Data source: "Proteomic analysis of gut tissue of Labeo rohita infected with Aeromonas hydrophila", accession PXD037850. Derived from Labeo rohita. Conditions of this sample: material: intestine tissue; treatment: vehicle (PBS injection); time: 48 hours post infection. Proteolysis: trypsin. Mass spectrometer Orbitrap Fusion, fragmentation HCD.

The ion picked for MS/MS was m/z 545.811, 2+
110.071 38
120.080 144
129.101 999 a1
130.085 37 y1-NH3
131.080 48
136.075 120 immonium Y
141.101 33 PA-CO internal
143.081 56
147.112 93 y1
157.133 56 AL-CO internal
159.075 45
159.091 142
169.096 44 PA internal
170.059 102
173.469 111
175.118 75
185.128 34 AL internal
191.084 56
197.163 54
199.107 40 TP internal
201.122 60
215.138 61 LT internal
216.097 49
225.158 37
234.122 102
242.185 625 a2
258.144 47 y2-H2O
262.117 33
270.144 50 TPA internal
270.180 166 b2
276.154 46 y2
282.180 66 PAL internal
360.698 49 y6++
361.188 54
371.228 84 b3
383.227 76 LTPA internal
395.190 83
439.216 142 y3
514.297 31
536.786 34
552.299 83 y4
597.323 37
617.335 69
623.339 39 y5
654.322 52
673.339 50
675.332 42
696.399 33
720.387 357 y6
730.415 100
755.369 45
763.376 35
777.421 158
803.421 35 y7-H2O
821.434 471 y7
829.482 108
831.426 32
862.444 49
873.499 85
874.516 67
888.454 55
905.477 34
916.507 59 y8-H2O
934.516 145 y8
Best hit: (+57.02)-VLTPALYEK - 80% / something else - 20%
Precursor neutral mass: 1089.607 Da